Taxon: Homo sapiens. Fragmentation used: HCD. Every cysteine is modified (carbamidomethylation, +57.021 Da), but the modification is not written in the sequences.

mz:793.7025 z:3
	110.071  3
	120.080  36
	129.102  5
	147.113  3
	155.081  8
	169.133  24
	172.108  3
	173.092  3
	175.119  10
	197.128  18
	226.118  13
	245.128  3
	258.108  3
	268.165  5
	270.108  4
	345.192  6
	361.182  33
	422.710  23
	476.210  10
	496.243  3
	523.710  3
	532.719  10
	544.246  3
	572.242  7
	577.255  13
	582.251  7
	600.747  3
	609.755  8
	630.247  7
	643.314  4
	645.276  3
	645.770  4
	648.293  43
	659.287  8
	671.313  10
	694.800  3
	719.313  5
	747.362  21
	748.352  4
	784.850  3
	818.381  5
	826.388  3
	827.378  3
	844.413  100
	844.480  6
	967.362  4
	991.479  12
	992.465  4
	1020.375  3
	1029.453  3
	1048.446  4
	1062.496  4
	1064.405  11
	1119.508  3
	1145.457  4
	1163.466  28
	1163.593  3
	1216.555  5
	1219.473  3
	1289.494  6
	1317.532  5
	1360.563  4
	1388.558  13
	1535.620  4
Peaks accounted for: y8 = 844.413, y6 = 648.293, immonium F = 120.080, y3 = 361.182, a2 = 169.133, y8 2+ = 422.710, y7 = 747.362, b2 = 197.128, y5 = 577.255, internal PGA = 226.118, y9 = 991.479, y1 = 175.119, b6 = 671.313, y4 = 476.210, internal PG = 155.081, b12 2+ = 659.287, b10 2+ = 582.251, internal PSSYH = 572.242, b7 = 818.381, internal PSSYHF = 719.313, internal PVA = 268.165, a6 = 643.314, internal DPG = 270.108, immonium H = 110.071, y9 2+ = 496.243, internal FP = 245.128, internal AT = 173.092, b20-H2O 2+ = 1029.453
Match: VPSSYHFTEDPGAFPVATN(deam)GER, 99%
Mods: deamidation on N19
Formula: C106H151N27O36
Calculated mass: 2378.0815 Da
Share of listed intensity explained: 69%
Protein: Endoplasmic reticulum aminopeptidase 2 (ERAP2, Q6P179)
Location: 40-61
Taxon: Homo sapiens
Neutral mass: 2378.086 Da
Residues whose order the peaks leave open: V1-P2, S3-H6, T8-D10, P11-G12, G20-E21